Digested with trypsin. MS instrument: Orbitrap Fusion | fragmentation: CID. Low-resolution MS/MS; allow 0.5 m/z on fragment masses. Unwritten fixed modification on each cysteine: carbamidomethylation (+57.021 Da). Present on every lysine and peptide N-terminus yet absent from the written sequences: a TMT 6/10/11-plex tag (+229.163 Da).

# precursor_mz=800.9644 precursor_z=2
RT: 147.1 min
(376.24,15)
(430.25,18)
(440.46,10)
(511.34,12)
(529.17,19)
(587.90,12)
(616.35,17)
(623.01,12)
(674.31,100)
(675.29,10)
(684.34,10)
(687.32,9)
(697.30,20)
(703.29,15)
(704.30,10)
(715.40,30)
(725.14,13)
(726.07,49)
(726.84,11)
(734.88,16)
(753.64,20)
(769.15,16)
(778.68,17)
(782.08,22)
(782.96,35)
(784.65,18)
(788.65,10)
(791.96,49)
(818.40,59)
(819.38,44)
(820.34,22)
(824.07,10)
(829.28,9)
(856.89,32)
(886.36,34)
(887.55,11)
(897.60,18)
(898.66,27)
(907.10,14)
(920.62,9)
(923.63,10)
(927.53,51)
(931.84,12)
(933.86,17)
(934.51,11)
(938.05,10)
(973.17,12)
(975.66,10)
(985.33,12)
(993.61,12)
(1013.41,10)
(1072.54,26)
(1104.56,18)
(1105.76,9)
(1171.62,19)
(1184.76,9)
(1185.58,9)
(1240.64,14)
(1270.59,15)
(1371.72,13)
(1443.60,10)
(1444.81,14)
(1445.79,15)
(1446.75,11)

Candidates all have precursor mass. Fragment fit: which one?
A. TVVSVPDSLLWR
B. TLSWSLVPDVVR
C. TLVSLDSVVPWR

Which one? A, TVVSVPDSLLWR. The b and y ions that match come to 12 for A, 2 for B and 2 for C.

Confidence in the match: secure, 99%
Fragment assignments: 674.31 y5; 886.36 y7; 1072.54 y9; 1171.62 y10; 1270.59 y11; 430.25 b2; 529.17 b3; 616.35 b4; 715.40 b5; 927.53 b7; 1240.64 b10; 511.34 b3-H2O; 791.96 prec-H2O^2; 675.29 y5 13C; 887.55 y7 13C